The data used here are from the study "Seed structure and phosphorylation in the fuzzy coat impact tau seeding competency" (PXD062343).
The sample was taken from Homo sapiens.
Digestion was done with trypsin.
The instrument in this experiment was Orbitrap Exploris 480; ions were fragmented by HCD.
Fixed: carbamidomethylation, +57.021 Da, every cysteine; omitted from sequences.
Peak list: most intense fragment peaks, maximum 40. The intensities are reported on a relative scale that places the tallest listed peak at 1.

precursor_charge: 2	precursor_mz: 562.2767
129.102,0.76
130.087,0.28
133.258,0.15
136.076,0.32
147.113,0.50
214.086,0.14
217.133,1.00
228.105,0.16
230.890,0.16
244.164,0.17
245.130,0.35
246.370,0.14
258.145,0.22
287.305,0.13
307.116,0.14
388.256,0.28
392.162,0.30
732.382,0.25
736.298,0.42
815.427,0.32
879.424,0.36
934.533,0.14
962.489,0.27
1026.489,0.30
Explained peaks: 129.102 y1-H2O; 130.087 y1-NH3; 147.113 y1; 217.133 a2; 245.130 b2; 258.145 y2-NH3; 388.256 y3; 392.162 b3; 732.382 y6; 736.298 b6; 815.427 y7-CH4SO; 879.424 y7; 962.489 y8-CH4SO; 1026.489 y8
Top hit: PFM(ox)QTDLQK
Assignment confidence: 0.99
Mods: oxidation on M3 | Elemental formula: C49H78N12O16S | Mass error: +0.8 ppm | Explained intensity: 77% | From protein: Mitogen-activated protein kinase 13 (MAPK13, O15264) | Residues: 108-116 | Observed mass: 1122.539 Da